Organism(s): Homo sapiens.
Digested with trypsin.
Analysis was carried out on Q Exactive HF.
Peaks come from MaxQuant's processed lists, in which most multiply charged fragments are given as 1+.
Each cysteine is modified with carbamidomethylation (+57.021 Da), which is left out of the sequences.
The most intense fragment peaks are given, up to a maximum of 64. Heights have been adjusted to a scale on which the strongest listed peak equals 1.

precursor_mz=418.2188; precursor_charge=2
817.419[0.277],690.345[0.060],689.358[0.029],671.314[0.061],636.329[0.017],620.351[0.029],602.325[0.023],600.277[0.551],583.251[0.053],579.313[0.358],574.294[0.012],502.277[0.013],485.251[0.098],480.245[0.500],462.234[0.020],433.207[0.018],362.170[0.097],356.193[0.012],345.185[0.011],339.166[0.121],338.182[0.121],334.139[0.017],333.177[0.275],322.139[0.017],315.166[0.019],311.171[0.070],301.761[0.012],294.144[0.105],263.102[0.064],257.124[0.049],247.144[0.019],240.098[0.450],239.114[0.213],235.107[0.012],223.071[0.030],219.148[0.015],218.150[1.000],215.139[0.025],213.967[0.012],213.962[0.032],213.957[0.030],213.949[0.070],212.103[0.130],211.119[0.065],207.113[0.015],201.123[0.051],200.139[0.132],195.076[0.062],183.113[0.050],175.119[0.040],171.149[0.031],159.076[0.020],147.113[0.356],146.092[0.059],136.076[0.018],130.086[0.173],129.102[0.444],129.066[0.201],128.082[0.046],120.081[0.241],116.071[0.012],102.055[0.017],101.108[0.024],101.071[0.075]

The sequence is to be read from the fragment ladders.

The precursor at m/z 418.2188, charge 2+, has a neutral mass of 834.423 Da.

y ladder (C-terminus first), start = water + proton (19.018):
y1 147.113: +128.095 = K
y2 218.150: +71.037 = A
y3 333.177: +115.027 = D
y4 480.245: +147.068 = F
y5 579.313: +99.068 = V
Difference between MH+ and the last y ion: 256.12 = perhaps Q + Q

b series from the N-terminal end, starting value H+ (1.007):
b2 257.124: +256.117 = perhaps Q + Q
b3 356.193: +99.069 = V

So far the sequence reads [256.117 Da]VFDAK, with masses in place of the unread parts.

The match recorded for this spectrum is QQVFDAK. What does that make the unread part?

256.117 = QQ (calculated 256.117)
Peptide mass: 834.424 Da (calculated).

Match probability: 99%
Peak annotations:
- y1, 147.113
- y2, 218.150
- y3, 333.177
- y4, 480.245
- y5, 579.313
- b2, 257.124
- b3, 356.193
- y1-H2O, 129.102
- y1-NH3, 130.086
- y2-H2O, 200.139
- y2-NH3, 201.123
- y3-H2O, 315.166
- y4-H2O, 462.234
- y6-H2O, 689.358
- y6-NH3, 690.345
- y6-H2O++, 345.185
- b2-H2O, 239.114
- b2-NH3, 240.098
- b3-H2O, 338.182
- b3-NH3, 339.166
- b4-H2O, 485.251
- b5-H2O, 600.277
- b6-H2O, 671.314
- a1, 101.071
- internal VF-CO, 219.148
- internal FD-CO, 235.107
- internal VF, 247.144
- internal FD, 263.102
- internal FDA, 334.139
- internal VFD, 362.170
- internal VFDA, 433.207
- imm K, 101.108
- imm F, 120.081